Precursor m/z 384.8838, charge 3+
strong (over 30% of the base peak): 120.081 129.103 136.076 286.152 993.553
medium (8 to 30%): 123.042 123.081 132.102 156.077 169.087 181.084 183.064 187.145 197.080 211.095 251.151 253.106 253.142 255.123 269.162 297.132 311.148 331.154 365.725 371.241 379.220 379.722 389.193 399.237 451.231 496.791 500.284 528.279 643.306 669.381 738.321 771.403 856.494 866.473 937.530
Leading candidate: RELEDKIHL
Est. probability: 99%
Formula: C50H85N15O16; Theoretical neutral mass: 1151.6299 Da; Mass error: -0.3 ppm; Matched intensity: 28%; Bonds covered: 7 of 8; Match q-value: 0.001; Source protein: Protein Shroom2 (SHROOM2, Q13796); Organism: Homo sapiens; Neutral mass: 1151.630 Da
Identified fragments: y1+ at 132.10 | y2-H2O+ at 251.15 | y2+ at 269.16 | b2+ at 286.15 | a3+ at 371.24 | b3+ at 399.24 | a4+ at 500.28 | b4+ at 528.28 | b5+ at 643.31 | b6+ at 771.40 | b7-H2O+ at 866.47

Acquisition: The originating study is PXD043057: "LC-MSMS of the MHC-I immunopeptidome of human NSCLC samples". Sample: Homo sapiens. Sample details: material: lung tumor tissue; clinical group: non-small cell lung carcinoma; extract: MHC class I immunoprecipitation (W6/32), eluted peptides. No enzymatic digestion preceded the measurement of these peptides. Instrument for these spectra: orbitrap.